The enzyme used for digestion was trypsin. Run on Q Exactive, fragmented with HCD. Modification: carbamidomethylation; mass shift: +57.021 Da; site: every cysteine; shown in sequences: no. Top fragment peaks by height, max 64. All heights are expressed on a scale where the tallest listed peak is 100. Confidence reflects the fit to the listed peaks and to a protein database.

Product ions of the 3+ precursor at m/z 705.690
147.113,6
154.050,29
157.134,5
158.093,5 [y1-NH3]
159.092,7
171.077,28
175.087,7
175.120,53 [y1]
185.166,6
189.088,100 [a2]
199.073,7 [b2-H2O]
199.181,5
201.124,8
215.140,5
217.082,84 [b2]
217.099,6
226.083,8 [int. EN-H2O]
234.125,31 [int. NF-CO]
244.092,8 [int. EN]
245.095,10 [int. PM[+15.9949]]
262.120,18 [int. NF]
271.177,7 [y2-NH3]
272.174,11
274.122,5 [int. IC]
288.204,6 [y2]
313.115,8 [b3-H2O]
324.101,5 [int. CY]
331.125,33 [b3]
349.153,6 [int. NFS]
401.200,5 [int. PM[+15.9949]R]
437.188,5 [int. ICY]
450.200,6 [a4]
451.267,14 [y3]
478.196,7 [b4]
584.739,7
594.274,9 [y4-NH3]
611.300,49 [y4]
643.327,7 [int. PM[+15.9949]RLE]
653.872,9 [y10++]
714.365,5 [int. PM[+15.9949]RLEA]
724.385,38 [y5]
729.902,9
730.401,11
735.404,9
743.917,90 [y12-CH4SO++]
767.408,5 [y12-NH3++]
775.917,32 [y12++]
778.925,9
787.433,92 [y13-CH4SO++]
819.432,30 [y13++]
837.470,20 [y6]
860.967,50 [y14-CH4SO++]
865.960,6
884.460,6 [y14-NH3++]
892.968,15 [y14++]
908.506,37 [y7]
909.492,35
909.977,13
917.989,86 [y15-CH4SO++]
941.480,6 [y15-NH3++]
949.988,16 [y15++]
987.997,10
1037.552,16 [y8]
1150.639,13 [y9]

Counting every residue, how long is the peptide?
17 residues.

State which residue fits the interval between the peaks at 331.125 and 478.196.
A difference of 147.071 is observed; it matches phenylalanine (F), residue mass 147.068.

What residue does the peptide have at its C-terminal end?
It is arginine (R).

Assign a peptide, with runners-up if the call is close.
SENFSPM[+15.9949]RLEALICYIR, confident, 99%

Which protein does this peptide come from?
Hydrazine synthase subunit gamma (kuste2860, Q1Q0T3, Kuenenia stuttgartiensis), residues 175 to 191 (shared; other genes: 1).

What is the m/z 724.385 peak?
Identity of m/z 724.385: y5 - the last 5 residues (ICYIR), charge 1+.